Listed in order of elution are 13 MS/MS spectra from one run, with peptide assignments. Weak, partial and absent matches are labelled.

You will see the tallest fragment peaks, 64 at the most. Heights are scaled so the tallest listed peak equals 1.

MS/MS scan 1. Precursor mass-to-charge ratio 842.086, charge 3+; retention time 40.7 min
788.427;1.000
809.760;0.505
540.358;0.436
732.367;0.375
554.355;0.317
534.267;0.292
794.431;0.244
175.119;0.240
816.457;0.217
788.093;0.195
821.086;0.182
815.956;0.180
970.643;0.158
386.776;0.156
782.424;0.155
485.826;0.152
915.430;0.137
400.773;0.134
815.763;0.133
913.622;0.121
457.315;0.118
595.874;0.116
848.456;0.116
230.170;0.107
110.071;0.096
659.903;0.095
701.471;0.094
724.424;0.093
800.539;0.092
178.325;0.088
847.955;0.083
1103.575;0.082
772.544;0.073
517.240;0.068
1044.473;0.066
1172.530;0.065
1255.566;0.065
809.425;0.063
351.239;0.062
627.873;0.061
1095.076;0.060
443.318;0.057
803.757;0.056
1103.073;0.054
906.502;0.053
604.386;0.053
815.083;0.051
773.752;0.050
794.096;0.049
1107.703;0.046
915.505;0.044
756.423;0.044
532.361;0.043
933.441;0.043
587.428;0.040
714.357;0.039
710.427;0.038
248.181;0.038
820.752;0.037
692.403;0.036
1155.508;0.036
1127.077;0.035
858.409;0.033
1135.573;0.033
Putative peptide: [+229.1629]-K[+229.1629]NVLGHM[+15.9949]QQ[+0.9840]GGS[+79.9663]PTPFDR (prob. 0.80); else [+229.1629]-K[+229.1629]NVLGHM[+15.9949]Q[+0.9840]QGGS[+79.9663]PTPFDR (prob. 0.10)
Protein: ATP-dependent 6-phosphofructokinase, muscle type (Pfkm, P47857) | Location: 656-673
Interpreted peaks (best match): {"immonium H": 110.071, "y1": 175.119, "tag ion": 230.170, "b2^2": 351.239, "b3^2": 400.773, "b4^2": 457.315, "b5^2": 485.826, "y4-17": 517.240, "y4": 534.267, "b6^2": 554.355, "b1": 587.428, "b7^2": 627.873, "b2": 701.471, "y6-18": 714.357, "y6": 732.367, "b9^2": 756.423, "a3": 772.544, "b3": 800.539, "parent-98^3": 809.425, "parent-64^3": 820.752, "b12-98^2": 847.955, "b12-98^2+i": 848.456, "y8-98": 858.409, "b4": 913.622, "y9-98": 915.430, "b5": 970.643, "y10-98": 1044.473, "b6": 1107.703, "y11-98": 1172.530}

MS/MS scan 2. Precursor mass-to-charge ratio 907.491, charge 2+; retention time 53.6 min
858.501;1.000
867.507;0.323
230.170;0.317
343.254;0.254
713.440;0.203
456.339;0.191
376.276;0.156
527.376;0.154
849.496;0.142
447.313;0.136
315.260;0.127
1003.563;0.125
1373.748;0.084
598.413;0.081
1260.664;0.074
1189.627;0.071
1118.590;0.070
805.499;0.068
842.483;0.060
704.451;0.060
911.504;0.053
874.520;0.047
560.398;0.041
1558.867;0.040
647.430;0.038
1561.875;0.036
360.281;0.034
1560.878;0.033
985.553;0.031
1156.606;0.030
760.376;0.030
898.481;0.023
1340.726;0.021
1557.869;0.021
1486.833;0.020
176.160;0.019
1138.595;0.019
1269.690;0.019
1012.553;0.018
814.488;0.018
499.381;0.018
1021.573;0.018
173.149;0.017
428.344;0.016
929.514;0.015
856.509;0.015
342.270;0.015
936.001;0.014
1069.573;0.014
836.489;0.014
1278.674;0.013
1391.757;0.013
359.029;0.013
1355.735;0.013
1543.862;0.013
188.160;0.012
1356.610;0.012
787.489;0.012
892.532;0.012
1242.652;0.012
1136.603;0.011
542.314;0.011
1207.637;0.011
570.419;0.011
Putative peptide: [+229.1629]-ILAADES[+79.9663]TGSIAK[+229.1629] (prob. 0.85); else [+229.1629]-ILAADEST[+79.9663]GSIAK[+229.1629] (prob. 0.15)
The peaks do not settle the modification site.
Chemical formula: C70[13C]8H135N16[15N]2O28P | Share of listed intensity explained: 78% | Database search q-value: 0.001 | Order not fixed by the main ion series: none
Interpreted peaks (best match): {"tag ion": 230.170, "a1": 315.260, "b1": 343.254, "y1": 376.276, "a2": 428.344, "y2": 447.313, "b2": 456.339, "a3": 499.381, "b3": 527.376, "y3": 560.398, "a4": 570.419, "b4": 598.413, "y4": 647.430, "y5": 704.451, "b5": 713.440, "y6-18": 787.489, "y6": 805.499, "a6": 814.488, "b6": 842.483, "parent-98^2": 858.501, "y7-98": 874.520, "parent-18^2": 898.481, "b7-98": 911.504, "y8-98": 1003.563, "b8-98": 1012.553, "b9-98": 1069.573, "y9-98": 1118.590, "b10-98": 1156.606, "y10-98": 1189.627, "y11-98": 1260.664, "b11-98": 1269.690, "b12-98": 1340.726, "y12-98": 1373.748}

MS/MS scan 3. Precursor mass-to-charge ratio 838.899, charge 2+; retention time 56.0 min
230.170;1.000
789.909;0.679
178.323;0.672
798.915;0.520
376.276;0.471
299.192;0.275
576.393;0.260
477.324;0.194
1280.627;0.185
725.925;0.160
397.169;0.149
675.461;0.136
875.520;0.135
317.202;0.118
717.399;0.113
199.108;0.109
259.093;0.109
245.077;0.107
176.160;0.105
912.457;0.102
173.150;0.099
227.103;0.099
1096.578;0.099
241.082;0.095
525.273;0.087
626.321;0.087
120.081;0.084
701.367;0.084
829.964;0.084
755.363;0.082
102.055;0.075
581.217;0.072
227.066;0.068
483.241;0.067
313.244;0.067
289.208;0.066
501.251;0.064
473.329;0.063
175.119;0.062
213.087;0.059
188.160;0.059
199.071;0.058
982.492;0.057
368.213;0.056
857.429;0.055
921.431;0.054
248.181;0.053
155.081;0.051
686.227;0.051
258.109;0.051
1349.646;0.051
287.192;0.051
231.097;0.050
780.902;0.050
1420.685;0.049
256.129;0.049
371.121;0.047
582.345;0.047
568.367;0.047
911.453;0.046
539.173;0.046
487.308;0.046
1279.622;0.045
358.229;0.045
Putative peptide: [+229.1629]-SC[+45.9877]DLAGVETC[+45.9877]K[+229.1629] via the M+1 peak (prob. 0.90)
Chemical formula: C62[13C]8H120N14[15N]2O22S4 | Share of listed intensity explained: 27% | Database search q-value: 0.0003 | Protein: Leucine carboxyl methyltransferase 1 (Lcmt1, A2RTH5) | Location: 247-257 | Order not fixed by the main ion series: C2-L4, G6-V7
Interpreted peaks: {"immonium E": 102.055, "tag ion": 230.170, "a1": 289.208, "b1": 317.202, "y1": 376.276, "y2": 525.273, "y3": 626.321, "y4": 755.363, "y6": 911.453, "y6+i": 912.457, "b7": 921.431, "y7": 982.492}

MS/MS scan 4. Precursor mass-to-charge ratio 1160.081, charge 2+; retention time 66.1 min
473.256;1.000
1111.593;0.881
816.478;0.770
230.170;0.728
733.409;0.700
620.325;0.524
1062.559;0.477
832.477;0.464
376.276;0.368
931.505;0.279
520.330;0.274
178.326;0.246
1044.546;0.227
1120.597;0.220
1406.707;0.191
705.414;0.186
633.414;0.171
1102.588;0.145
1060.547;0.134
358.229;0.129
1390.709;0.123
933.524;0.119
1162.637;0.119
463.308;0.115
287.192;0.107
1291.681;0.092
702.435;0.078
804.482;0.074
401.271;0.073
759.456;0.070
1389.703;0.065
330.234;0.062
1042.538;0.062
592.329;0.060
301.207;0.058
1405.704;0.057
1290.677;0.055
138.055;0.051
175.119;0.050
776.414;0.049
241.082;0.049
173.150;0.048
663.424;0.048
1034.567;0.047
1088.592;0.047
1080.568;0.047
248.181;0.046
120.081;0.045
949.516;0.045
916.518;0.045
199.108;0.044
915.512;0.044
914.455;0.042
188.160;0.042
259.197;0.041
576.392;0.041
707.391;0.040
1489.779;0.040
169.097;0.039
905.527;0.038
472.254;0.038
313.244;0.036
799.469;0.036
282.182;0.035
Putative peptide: [+229.1629]-GADFLVTEVEN[+0.9840]GGS[+79.9663]LGSK[+229.1629] (prob. 0.90)
Chemical formula: C92[13C]8H162N21[15N]2O37P | Share of listed intensity explained: 69% | Protein: Pyruvate kinase PKM (Pkm, P52480) | Location: 189-206 | Order not fixed by the main ion series: V9-E10, G12-S14
Interpreted peaks: {"immonium F": 120.081, "tag ion": 230.170, "a1": 259.197, "b1": 287.192, "a2": 330.234, "b2": 358.229, "y1": 376.276, "y2": 463.308, "b3": 473.256, "y3": 520.330, "a4": 592.329, "b4": 620.325, "y4": 633.414, "y5-98": 702.435, "a5": 705.414, "b5": 733.409, "y6-98": 759.456, "a6": 804.482, "y7-98": 816.478, "b6": 832.477, "a7": 905.527, "y7": 914.455, "b7-18": 915.512, "b7-18+i": 916.518, "y8-98": 931.505, "b7": 933.524, "a8": 1034.567, "y9-98": 1060.547, "b8": 1062.559, "b10": 1290.677, "y12-98": 1389.703, "b11": 1405.704}

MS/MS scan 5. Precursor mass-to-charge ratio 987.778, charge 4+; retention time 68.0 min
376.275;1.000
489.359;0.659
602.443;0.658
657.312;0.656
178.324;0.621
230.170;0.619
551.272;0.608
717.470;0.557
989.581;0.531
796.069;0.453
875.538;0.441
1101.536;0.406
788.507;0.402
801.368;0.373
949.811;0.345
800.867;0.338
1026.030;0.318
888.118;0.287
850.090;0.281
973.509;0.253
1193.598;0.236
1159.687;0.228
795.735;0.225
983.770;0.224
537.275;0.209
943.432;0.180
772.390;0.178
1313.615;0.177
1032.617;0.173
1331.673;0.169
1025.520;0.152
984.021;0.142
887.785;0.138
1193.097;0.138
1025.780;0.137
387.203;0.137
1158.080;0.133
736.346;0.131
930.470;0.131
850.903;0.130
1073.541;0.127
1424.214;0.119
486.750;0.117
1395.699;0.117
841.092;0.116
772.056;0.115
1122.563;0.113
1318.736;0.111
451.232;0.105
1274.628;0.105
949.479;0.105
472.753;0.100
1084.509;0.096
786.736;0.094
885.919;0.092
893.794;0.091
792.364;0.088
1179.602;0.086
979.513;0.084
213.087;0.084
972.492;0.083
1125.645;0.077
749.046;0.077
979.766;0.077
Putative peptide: [+229.1629]-Q[+0.9840]REEQAEPDGTEVADK[+229.1629]AAYLQGLNSADLLK[+229.1629] (prob. 0.95)
Chemical formula: C162[13C]12H282N41[15N]3O59 | Share of listed intensity explained: 74% | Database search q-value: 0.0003 | Protein: Myosin-2 (Myh2, G3UW82) | Location: 371-400 | Order not fixed by the main ion series: Q1-E4, P8-D9, G10-T11, V13-A14, K16-A17
Interpreted peaks: {"int(PD)": 213.087, "tag ion": 230.170, "y1": 376.275, "b4^2": 387.203, "b5^2": 451.232, "b6^2": 486.750, "y2": 489.359, "b7^2": 551.272, "y3": 602.443, "b9^2": 657.312, "y4": 717.470, "b11^2": 736.346, "b17^3": 772.056, "b17^3+i": 772.390, "y5": 788.507, "b18^3": 795.735, "b18^3+i": 796.069, "b12^2": 800.867, "b12^2+i": 801.368, "b19^3": 850.090, "y6": 875.538, "b14^2": 885.919, "b20^3": 887.785, "b20^3+i": 888.118, "b21^3": 930.470, "b15^2": 943.432, "b22^3": 949.479, "b22^3+i": 949.811, "b6": 972.492, "y7": 989.581, "a7": 1073.541, "b7-17": 1084.509, "b7": 1101.536, "y9": 1159.687, "b18^2": 1193.097, "b18^2+i": 1193.598, "b19^2": 1274.628, "b9": 1313.615}

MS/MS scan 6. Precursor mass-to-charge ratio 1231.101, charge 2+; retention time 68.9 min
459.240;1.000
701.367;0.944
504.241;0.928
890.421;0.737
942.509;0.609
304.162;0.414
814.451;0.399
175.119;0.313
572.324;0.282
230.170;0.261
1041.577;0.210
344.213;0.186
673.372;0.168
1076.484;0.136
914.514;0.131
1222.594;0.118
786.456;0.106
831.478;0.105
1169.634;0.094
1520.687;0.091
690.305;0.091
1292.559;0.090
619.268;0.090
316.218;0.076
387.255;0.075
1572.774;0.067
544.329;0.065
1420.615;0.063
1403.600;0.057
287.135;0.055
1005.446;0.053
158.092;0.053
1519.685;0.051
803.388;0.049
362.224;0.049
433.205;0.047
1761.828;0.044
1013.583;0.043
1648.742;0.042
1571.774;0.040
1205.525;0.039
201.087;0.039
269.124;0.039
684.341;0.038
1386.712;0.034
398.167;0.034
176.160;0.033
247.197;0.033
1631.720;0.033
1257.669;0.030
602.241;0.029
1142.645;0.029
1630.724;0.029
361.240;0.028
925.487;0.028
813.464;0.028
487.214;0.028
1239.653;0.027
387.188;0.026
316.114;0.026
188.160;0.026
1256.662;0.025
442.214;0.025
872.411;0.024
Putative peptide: [+229.1629]-NDLQ[+0.9840]LQVQSEADSLADAEER (prob. 0.98)
Chemical formula: C98[13C]4H166N27[15N]O42 | Share of listed intensity explained: 93% | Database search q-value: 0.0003 | Order not fixed by the main ion series: none
Interpreted peaks: {"y1-17": 158.092, "y1": 175.119, "int(EA)": 201.087, "tag ion": 230.170, "y2-17": 287.135, "y2": 304.162, "int(EAD)": 316.114, "a1": 316.218, "b1": 344.213, "int(ADSL)": 387.188, "y3": 433.205, "b2-17": 442.214, "b2": 459.240, "y4-17": 487.214, "y4": 504.241, "a3": 544.329, "b3": 572.324, "y5-17": 602.241, "y5": 619.268, "a4": 673.372, "b4-17": 684.341, "y6": 690.305, "b4": 701.367, "a5": 786.456, "y7": 803.388, "b5": 814.451, "y8-18": 872.411, "y8": 890.421, "a6": 914.514, "b6-17": 925.487, "b6": 942.509, "y9": 1005.446, "a7": 1013.583, "b7": 1041.577, "y10": 1076.484, "b8": 1169.634, "y11": 1205.525, "parent-17^2": 1222.594, "b9": 1256.662, "b9+i": 1257.669, "y12": 1292.559, "y13-17": 1403.600, "y13": 1420.615, "y14": 1519.685, "y14+i": 1520.687, "b12": 1571.774, "b12+i": 1572.774, "y15-17": 1630.724, "y15-17+i": 1631.720}

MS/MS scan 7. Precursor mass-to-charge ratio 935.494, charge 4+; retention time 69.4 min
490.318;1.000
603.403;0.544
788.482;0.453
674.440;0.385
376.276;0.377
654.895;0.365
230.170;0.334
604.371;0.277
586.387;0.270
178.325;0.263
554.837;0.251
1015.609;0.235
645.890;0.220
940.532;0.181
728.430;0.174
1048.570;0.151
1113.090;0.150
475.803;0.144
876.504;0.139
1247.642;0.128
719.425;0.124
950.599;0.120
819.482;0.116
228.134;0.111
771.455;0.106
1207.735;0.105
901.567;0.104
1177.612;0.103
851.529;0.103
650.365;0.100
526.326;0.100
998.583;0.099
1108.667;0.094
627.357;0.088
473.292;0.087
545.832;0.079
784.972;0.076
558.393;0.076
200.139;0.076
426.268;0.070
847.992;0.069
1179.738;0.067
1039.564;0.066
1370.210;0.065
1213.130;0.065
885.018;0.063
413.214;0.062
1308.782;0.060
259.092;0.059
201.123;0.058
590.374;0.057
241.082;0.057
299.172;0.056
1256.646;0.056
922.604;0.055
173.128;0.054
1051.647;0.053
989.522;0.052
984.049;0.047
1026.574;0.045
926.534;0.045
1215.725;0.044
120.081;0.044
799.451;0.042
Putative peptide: [+229.1629]-RTVPPAVTGVTFLS[+79.9663]GGQSEEEASINLNAINK[+229.1629] via the M+1 peak (prob. 0.98)
Chemical formula: C154[13C]8H268N41[15N]2O55P | Share of listed intensity explained: 90% | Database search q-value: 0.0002 | Protein: Fructose-bisphosphate aldolase A (Aldoa, P05064) | Location: 259-289 | Order not fixed by the main ion series: R1-V3, P4-A6, S14-Q17, S18-A22, S23-I24
Interpreted peaks: {"immonium F": 120.081, "int(TV-28)": 173.128, "int(IN-28)": 200.139, "int(TV)": 201.123, "int(IN)": 228.134, "tag ion": 230.170, "int(EE-18)": 241.082, "int(EE)": 259.092, "int(LNA)": 299.172, "y1": 376.276, "int(NLNA)": 413.214, "b6^2": 426.268, "y2-17": 473.292, "b7^2": 475.803, "y2": 490.318, "b8^2": 526.326, "b9-18^2": 545.832, "b9^2": 554.837, "a3": 558.393, "b3": 586.387, "y3": 603.403, "b10^2": 604.371, "b11-18^2": 645.890, "b11^2": 654.895, "y4": 674.440, "b12-18^2": 719.425, "b12^2": 728.430, "y5-17": 771.455, "b13^2": 784.972, "y5": 788.482, "b14-98^2": 819.482, "b15-98^2": 847.992, "b6": 851.529, "b16-98^2": 876.504, "y6": 901.567, "a7": 922.604, "b17-98^2": 940.532, "b7": 950.599, "b18-98^2": 984.049, "b17^2": 989.522, "y7-17": 998.583, "y7": 1015.609, "b19-98^2": 1048.570, "b8": 1051.647, "b9": 1108.667, "b20-98^2": 1113.090, "b21-98^2": 1177.612, "a10": 1179.738, "b10": 1207.735, "b22-98^2": 1213.130, "y9": 1215.725, "b23-98^2": 1256.646, "b11": 1308.782, "b25-98^2": 1370.210}

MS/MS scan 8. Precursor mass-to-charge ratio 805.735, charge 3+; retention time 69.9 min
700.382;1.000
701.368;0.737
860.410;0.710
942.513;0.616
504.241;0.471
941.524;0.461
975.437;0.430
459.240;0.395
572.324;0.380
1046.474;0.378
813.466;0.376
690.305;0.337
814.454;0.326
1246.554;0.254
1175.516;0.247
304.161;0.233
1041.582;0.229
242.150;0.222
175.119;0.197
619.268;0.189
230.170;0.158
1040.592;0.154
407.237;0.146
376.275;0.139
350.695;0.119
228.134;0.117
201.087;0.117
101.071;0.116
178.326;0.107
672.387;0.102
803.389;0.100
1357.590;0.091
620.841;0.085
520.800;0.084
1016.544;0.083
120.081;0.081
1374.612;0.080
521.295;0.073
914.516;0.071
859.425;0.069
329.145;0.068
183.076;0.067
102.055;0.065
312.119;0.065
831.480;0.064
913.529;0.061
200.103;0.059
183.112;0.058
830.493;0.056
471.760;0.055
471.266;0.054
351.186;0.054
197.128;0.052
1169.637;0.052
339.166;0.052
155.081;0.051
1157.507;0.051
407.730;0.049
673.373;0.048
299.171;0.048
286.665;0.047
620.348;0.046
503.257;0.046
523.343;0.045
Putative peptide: [+229.1629]-NDLQLQVQAEADGLADAEER via the M+1 peak (prob. 0.65); else [+229.1629]-NDLQLQ[+0.9840]VQAEADGLADAEER (prob. 0.10); else [+229.1629]-NDLQLQVQ[+0.9840]AEADGLADAEER (prob. 0.10); else another sequence or form (prob. 0.15)
Protein: Myosin-4 (Myh4, Q5SX39) | Location: 889-908
Interpreted peaks (best match): {"immonium Q": 101.071, "immonium E": 102.055, "y1": 175.119, "int(AE-18)": 183.076, "int(QA)": 200.103, "int(AE)": 201.087, "int(QV)": 228.134, "tag ion": 230.170, "int(LQ)": 242.150, "int(VQA)": 299.171, "y2": 304.161, "int(QAE)": 329.145, "b2": 459.240, "y4": 504.241, "b3": 572.324, "y5": 619.268, "a4": 672.387, "y6": 690.305, "b4": 700.382, "y7": 803.389, "b5": 813.466, "y8": 860.410, "a6": 913.529, "b6": 941.524, "y9": 975.437, "b7": 1040.592, "y10": 1046.474, "y11-18": 1157.507, "y11": 1175.516, "y12": 1246.554, "y13-17": 1357.590, "y13": 1374.612}

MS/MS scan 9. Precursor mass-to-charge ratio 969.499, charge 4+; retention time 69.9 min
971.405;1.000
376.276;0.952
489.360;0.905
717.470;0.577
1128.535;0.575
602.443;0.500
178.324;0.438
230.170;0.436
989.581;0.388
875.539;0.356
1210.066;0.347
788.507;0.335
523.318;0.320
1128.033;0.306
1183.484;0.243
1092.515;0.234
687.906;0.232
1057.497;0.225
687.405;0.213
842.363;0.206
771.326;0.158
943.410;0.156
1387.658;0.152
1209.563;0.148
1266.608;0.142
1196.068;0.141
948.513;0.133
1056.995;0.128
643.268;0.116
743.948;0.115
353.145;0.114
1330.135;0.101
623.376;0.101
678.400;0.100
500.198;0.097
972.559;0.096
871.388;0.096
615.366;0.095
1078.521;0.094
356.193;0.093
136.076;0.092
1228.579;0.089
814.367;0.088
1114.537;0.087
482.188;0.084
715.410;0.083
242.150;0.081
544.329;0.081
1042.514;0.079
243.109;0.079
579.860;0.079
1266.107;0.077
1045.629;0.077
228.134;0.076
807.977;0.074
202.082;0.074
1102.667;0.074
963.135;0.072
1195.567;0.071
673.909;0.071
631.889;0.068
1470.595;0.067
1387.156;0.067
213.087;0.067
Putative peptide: [+229.1629]-QREEQAEPDGTEVADK[+100.0160]AAYLQNLNSADLLK[+229.1629] (prob. 0.40); else another sequence or form (prob. 0.60)
Interpreted peaks: {"immonium Y": 136.076, "int(NS)": 202.082, "int(PD)": 213.087, "int(NL)": 228.134, "tag ion": 230.170, "int(LQ)": 242.150, "int(QN)": 243.109, "int(LQN)": 356.193, "y1": 376.276, "y2": 489.360, "int(PDGTE)": 500.198, "y3": 602.443, "y4": 717.470, "y5": 788.507, "y6": 875.539, "y7-17": 972.559, "y7": 989.581, "b16^2": 1056.995, "b16^2+i": 1057.497, "b17^2": 1092.515, "y8": 1102.667, "b18^2": 1128.033, "b18^2+i": 1128.535, "b19^2": 1209.563, "b19^2+i": 1210.066, "b20^2": 1266.107, "b20^2+i": 1266.608, "b21^2": 1330.135, "b22^2": 1387.156, "b22^2+i": 1387.658}

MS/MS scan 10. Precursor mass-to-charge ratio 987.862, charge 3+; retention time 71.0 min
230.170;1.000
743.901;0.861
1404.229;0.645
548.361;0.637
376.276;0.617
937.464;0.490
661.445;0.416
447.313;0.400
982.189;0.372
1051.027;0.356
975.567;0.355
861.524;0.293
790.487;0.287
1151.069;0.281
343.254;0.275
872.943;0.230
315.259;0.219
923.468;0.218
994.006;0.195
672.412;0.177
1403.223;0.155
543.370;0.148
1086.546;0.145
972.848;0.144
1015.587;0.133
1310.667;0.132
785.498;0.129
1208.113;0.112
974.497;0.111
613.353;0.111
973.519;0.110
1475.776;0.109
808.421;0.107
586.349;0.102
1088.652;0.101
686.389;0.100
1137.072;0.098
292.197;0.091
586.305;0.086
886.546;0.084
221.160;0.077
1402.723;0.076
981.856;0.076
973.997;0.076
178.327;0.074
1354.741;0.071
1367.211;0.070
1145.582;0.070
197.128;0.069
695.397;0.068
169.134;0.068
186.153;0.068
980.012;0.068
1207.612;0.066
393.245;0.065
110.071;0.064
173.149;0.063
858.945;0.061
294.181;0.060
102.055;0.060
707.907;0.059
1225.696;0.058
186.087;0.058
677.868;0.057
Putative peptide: [+229.1629]-IK[+72.0211]ELTERAEDEEEINAELTAK[+229.1629] (prob. 0.75); else another sequence or form (prob. 0.25)
Interpreted peaks: {"immonium E": 102.055, "int(NA)": 186.087, "tag ion": 230.170, "a1": 315.259, "b1": 343.254, "y1": 376.276, "y2": 447.313, "b2": 543.370, "y3": 548.361, "b7^2": 586.349, "b8-17^2": 613.353, "y4": 661.445, "b3": 672.412, "b9-17^2": 677.868, "b9^2": 686.389, "b10^2": 743.901, "b4": 785.498, "y5": 790.487, "b11^2": 808.421, "y6": 861.524, "b12^2": 872.943, "b5": 886.546, "b13^2": 937.464, "y15^2": 973.997, "y15^2+i": 974.497, "y7": 975.567, "parent-18^3": 981.856, "parent-17^3": 982.189, "b14^2": 994.006, "b6": 1015.587, "b15^2": 1051.027, "b16^2": 1086.546, "y8": 1088.652, "y18-17^2": 1137.072, "y18^2": 1145.582, "b17^2": 1151.069, "b18^2": 1207.612, "b18^2+i": 1208.113, "b8-17": 1225.696, "b9-17": 1354.741, "y11": 1475.776}

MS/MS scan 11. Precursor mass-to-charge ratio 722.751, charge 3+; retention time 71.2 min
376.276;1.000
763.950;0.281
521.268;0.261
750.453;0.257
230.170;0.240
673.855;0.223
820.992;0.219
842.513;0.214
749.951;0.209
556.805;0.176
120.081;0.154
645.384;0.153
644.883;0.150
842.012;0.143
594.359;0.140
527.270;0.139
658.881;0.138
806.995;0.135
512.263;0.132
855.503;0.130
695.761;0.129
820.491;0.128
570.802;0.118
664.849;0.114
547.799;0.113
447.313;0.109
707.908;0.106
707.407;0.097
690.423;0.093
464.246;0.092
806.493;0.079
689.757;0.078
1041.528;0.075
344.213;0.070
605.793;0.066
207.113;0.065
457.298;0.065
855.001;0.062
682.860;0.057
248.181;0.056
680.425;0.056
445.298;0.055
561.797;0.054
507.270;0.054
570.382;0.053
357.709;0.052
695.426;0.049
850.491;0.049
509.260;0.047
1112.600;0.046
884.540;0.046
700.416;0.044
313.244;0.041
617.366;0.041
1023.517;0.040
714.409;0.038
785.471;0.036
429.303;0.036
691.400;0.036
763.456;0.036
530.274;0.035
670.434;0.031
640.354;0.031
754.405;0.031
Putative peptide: [+229.1629]-NILGGTVFREPIIC[+47.9847]K[+229.1629] (prob. 0.90)
Chemical formula: C91[13C]8H166N22[15N]2O27S | Share of listed intensity explained: 43% | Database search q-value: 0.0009 | Protein: Isocitrate dehydrogenase [NADP], mitochondrial (Idh2, P54071) | Location: 141-155 | Order not fixed by the main ion series: G4-T6, F8-R9
Interpreted peaks: {"immonium F": 120.081, "tag ion": 230.170, "b1": 344.213, "y1": 376.276, "a2": 429.303, "b2": 457.298, "y2-18": 509.260, "y2": 527.270, "int(FREP)": 530.274, "b3": 570.382, "b9^2": 594.359, "y3": 640.354, "b10^2": 658.881, "b11^2": 707.407, "b11^2+i": 707.908, "b12^2": 763.950, "b6": 785.471, "b13^2": 820.491, "b13^2+i": 820.992, "y5": 850.491, "b7": 884.540}

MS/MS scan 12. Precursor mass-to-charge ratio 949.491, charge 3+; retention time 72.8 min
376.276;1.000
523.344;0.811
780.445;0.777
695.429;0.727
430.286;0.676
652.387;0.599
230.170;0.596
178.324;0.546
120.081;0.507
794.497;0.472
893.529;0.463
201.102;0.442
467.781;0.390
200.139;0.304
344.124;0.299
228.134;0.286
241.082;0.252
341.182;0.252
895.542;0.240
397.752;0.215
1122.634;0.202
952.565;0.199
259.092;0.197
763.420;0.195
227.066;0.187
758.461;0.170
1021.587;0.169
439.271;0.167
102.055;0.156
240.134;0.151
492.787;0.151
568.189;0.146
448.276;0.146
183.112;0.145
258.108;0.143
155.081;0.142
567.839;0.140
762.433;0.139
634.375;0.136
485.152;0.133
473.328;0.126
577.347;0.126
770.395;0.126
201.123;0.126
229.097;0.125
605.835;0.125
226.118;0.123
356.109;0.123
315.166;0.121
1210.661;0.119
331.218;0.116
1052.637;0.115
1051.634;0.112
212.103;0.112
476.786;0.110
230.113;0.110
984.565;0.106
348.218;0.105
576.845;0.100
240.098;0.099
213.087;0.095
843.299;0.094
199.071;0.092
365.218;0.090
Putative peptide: [+229.1629]-TVPPAVTGVTFLSGGQSEEEASINLN (prob. 0.90)
Chemical formula: C121[13C]4H201N30[15N]O44 | Share of listed intensity explained: 27% | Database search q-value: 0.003 | Protein: Fructose-bisphosphate aldolase A (Aldoa, P05064) | Location: 260-285 | Order not fixed by the main ion series: P3-A5, T10-N26
Interpreted peaks: {"immonium E": 102.055, "immonium F": 120.081, "y2-18": 228.134, "tag ion": 230.170, "b1": 331.218, "b2": 430.286, "b5": 695.429, "b6": 794.497, "b7": 895.542, "b8": 952.565, "b9": 1051.634, "b9+i": 1052.637}

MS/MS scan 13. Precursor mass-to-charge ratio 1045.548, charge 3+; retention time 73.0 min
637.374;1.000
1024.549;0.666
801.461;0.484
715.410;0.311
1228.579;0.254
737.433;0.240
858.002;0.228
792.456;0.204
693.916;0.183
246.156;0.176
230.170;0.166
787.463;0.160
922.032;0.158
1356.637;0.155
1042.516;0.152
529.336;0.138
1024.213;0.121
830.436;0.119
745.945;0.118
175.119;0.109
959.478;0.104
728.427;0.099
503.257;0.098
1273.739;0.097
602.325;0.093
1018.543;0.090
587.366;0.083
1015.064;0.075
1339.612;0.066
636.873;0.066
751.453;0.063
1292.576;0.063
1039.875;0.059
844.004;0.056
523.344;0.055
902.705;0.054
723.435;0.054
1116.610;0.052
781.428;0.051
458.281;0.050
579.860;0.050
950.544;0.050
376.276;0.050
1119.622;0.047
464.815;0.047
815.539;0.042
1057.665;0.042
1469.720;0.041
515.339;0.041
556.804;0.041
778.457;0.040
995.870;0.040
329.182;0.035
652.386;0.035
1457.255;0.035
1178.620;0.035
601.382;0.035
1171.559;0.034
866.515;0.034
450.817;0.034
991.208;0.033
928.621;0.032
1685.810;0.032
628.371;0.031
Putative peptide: [+229.1629]-K[+100.0160]K[+229.1629]LETDISQIQGEM[+15.9949]EDIVQEAR (prob. 0.90)
Chemical formula: C127[13C]8H226N32[15N]2O48S | Share of listed intensity explained: 71% | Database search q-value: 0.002 | Order not fixed by the main ion series: Q19-E20
Interpreted peaks: {"y1": 175.119, "tag ion": 230.170, "y2": 246.156, "int(ISQ)": 329.182, "b1": 458.281, "b3^2": 464.815, "y4": 503.257, "b4^2": 529.336, "b5^2": 579.860, "y5": 602.325, "b6-18^2": 628.371, "b6^2": 637.374, "b7^2": 693.916, "y6": 715.410, "b8-18^2": 728.427, "b8^2": 737.433, "b9-18^2": 792.456, "b9^2": 801.461, "b2": 815.539, "y7": 830.436, "b10^2": 858.002, "b11^2": 922.032, "b3": 928.621, "b12^2": 950.544, "y8": 959.478, "b13^2": 1015.064, "parent-64^3": 1024.213, "parent-17^3": 1039.875, "y9-64": 1042.516, "b4": 1057.665, "y10-64": 1171.559, "y11-64": 1228.579, "b6": 1273.739, "y11": 1292.576, "y12-64": 1356.637, "y13-64": 1469.720}

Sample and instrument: Biological source: Mus musculus. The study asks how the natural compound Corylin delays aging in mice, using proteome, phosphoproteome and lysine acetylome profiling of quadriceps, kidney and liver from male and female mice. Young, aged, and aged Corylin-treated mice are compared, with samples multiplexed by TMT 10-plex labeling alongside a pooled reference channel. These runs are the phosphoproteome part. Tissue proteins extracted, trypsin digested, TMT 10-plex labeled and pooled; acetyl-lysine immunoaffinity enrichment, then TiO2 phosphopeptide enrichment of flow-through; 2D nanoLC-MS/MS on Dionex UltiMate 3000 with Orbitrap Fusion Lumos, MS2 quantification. Sample conditions: strain: C57BL/6J; material: quadriceps muscle; extract: TiO2 phosphopeptide enrichment (acetyl-lysine flow-through); sex: male; mixed groups: young, aged, aged + Corylin, pooled reference. The digesting enzyme was trypsin. For these measurements the instrument was Orbitrap Fusion Lumos.